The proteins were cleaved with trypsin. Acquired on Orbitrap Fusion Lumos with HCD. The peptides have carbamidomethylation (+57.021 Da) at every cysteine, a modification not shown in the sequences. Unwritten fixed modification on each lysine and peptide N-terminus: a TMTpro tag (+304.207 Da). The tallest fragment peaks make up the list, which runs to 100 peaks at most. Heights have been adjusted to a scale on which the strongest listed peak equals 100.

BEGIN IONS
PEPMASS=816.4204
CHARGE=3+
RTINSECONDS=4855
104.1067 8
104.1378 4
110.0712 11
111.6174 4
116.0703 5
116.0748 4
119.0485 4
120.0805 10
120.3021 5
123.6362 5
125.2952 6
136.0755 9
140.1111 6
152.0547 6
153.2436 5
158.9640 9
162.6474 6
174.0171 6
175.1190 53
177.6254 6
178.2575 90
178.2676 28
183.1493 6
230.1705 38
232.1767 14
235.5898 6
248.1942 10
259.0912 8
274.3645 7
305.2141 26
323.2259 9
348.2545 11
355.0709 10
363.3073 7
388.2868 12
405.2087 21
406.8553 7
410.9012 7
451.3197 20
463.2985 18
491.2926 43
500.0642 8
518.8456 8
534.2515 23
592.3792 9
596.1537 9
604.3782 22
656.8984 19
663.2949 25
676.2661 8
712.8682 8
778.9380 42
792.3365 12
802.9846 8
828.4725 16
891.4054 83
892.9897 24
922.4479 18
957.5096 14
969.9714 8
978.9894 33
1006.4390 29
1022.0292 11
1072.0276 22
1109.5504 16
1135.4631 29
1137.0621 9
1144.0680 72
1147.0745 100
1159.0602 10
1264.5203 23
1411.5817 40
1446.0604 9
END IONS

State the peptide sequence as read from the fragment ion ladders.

The precursor's neutral mass is 2446.239 Da, given m/z 816.4204 and charge 3+.

Take water plus a proton (19.018) as the start and read the y series from the C-terminus:
y1 175.1190: +156.1012 = R
y3 405.2087: +230.0897 = possibly E + T, or M + V (order not shown)
y4 534.2515: +129.0428 = E
y5 663.2949: +129.0434 = E
y6 792.3365: +129.0416 = E
y7 891.4054: +99.0689 = V
y8 1006.4390: +115.0336 = D
y10 1264.5203: +258.0813 = a mass that would fit E + E
y11 1411.5817: +147.0614 = F
Subtract the last y ion from the whole peptide (MH+): 1035.66 = residues left unassigned

The b ladder begins at 1.007 (a proton) and is read from the N-terminus:
b1 491.2926: +490.2853 = W with the terminal +304.21
b2 604.3782: +113.0856 = L/I

b 604.3782 plus y 1411.5817 differs from the neutral mass plus two protons by 432.29 = K(+304.21)

These steps get as far as WLKF{258.0813}DVEEE{230.0897}R, leaving the gaps open. L = Leu or Ile.

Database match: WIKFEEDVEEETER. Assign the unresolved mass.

- EE: calculated 258.085, observed 258.0813
- TE: calculated 230.090, observed 230.0897
Calculated mass 2446.251 Da; observed 2446.239 Da.

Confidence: probable
What each peak is:
Imm-F 120.08
y1 175.12
internal EE 259.09
tag ion 305.21
y3 405.21
a1 463.30
b1 491.29
b3++ 518.85
y4 534.25
b4++ 592.38
b2 604.38
b5++ 656.90
y5 663.29
b7++ 778.94
y6 792.34
b8++ 828.47
y7 891.41
b9++ 892.99
y12++ 922.45
b10++ 957.51
y13++ 978.99
y8 1006.44
b11++ 1022.03
y10 1264.52
y11 1411.58